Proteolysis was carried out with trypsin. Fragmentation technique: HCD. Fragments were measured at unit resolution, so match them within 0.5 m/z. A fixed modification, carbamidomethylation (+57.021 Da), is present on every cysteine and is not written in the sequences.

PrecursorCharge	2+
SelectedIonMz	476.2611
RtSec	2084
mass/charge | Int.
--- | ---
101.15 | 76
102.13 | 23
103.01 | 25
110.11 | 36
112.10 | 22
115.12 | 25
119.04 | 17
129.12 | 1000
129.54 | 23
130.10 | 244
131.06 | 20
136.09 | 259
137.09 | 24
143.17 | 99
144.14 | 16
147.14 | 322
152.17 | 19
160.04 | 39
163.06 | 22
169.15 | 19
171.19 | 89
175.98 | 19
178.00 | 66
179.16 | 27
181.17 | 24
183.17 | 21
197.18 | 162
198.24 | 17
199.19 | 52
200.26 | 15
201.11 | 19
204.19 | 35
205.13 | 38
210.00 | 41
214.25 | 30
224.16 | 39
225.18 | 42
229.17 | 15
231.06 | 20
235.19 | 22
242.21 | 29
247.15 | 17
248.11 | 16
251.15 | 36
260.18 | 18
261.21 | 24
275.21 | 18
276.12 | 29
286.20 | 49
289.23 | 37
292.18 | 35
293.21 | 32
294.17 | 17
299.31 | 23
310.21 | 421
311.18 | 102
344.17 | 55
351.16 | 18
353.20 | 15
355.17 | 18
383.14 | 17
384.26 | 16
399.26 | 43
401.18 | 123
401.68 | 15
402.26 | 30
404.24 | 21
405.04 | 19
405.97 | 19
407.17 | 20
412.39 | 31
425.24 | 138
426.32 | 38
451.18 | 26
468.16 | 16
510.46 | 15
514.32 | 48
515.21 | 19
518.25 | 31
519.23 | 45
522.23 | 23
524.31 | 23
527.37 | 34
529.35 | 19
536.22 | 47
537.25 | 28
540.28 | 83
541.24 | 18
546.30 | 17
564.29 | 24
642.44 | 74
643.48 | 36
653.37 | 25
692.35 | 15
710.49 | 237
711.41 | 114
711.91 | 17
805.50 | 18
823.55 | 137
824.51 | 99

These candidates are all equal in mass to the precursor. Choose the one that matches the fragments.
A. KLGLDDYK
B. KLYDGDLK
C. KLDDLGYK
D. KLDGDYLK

A - KLGLDDYK. Matching b and y ions: 13 for A, 10 for B, 9 for C and 9 for D.

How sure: secure, 99%
Ions assigned: 101.15 a1, 129.12 y1-H2O, 136.09 Y immonium, 147.14 y1, 214.25 a2, 224.16 b2-H2O, 225.18 b2-NH3, 242.21 b2, 292.18 y2-H2O, 299.31 b3, 310.21 y2, 425.24 y3, 426.32 y3 isotope, 522.23 y4-H2O, 527.37 b5, 540.28 y4, 541.24 y4 isotope, 642.44 b6, 643.48 b6 isotope, 653.37 y5, 710.49 y6, 711.41 y6 isotope, 823.55 y7